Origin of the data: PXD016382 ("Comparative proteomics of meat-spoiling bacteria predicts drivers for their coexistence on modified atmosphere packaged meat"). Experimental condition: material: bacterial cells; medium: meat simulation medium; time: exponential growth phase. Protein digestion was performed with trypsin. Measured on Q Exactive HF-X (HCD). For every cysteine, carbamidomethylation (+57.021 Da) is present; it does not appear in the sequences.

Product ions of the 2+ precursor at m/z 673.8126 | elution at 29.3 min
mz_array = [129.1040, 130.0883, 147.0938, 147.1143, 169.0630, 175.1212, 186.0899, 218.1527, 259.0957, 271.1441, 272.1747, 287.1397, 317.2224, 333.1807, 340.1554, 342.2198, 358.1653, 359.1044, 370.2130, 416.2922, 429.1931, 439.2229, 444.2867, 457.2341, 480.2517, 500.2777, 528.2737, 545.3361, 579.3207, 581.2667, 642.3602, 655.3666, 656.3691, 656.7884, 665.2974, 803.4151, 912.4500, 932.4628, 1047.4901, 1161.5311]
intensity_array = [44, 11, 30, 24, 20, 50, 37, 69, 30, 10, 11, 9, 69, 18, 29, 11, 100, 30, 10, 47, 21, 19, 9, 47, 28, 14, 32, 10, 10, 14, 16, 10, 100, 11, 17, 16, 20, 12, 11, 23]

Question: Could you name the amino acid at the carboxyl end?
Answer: It is lysine (K).

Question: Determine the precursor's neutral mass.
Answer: 1345.611 Da, calculated as (m/z − 1.00728) × 2.

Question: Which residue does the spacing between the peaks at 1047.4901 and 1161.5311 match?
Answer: Gap: 114.0410 | Match: asparagine (N) | Residue mass: 114.0429

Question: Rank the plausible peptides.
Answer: GQNDESHVFGEK [0.99]

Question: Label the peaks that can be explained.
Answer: {"y1-H2O": 129.10, "y1-NH3": 130.09, "y1": 147.11, "b2-NH3": 169.06, "b2": 186.09, "y3": 333.18, "y4": 480.25, "y5": 579.32, "y10 2+": 581.27, "prec-NH3 2+": 665.30, "y7": 803.42, "y8": 932.46, "y9": 1047.49, "y10": 1161.53}

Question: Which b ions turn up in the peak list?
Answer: b2.

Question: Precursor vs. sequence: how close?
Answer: Since the calculated m/z is 673.8022, the error works out to +15.4 ppm.

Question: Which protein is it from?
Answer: Class I SAM-dependent rRNA methyltransferase (RAK27_01130, A0AAW9JY28, Carnobacterium maltaromaticum), residues 162 to 173.